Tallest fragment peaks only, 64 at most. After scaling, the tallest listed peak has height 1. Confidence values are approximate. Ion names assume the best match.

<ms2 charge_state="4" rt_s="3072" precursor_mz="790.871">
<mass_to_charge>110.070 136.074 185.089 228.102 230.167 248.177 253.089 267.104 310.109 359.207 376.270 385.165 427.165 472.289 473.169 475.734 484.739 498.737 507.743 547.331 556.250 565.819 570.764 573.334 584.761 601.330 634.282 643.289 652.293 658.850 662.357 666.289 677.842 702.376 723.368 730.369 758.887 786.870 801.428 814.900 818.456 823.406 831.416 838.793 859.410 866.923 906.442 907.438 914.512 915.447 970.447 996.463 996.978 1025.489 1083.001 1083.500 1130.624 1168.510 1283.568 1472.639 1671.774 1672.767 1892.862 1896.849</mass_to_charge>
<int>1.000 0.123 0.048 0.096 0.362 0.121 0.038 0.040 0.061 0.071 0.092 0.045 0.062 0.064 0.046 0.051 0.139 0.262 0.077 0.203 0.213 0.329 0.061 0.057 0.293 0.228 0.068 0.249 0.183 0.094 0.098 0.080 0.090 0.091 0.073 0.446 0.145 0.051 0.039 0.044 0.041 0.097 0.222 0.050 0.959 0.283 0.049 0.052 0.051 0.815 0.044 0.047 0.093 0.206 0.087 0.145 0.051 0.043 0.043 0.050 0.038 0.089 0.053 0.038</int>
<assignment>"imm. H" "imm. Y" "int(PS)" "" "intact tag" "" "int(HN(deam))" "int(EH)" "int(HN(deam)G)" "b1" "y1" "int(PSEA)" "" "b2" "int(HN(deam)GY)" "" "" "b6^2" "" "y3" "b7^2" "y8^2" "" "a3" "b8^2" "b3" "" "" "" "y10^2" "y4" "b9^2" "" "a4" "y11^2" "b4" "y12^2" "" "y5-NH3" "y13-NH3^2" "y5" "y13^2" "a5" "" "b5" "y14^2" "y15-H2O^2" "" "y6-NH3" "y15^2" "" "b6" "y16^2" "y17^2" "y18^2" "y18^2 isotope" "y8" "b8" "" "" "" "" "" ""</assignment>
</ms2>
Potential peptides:
1. (tmt)-ELEEEHN(deam)GYPSEAEADQALRDGNK(tmt), probability 0.99
Modifications: a TMT 6/10/11-plex tag on the N-terminus, deamidation on N7 and a TMT 6/10/11-plex tag on K24
Molecular formula: C127[13C]8H208N34[15N]2O51
Share of listed intensity explained: 82%
Bonds covered: 19 of 23
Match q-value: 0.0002
Source protein: phosphatidylinositol-3,5-bisphosphate 3-phosphatase (Mtmr1, F6T9H9)
Species: Mus musculus
Neutral mass: 3159.455 Da
Stretches of unproven order: A15-D16, Q17-L19, G22-N23

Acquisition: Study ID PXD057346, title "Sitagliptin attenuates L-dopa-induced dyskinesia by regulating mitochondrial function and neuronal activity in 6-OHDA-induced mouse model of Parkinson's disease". Sample: Mus musculus. Sample details: run type: fraction series; material: striatum; mixed conditions: vehicle + L-dopa and sitagliptin + L-dopa; fraction: fraction 09. The protease here was trypsin. Precursors were fragmented using HCD; instrument: Orbitrap Exploris 240.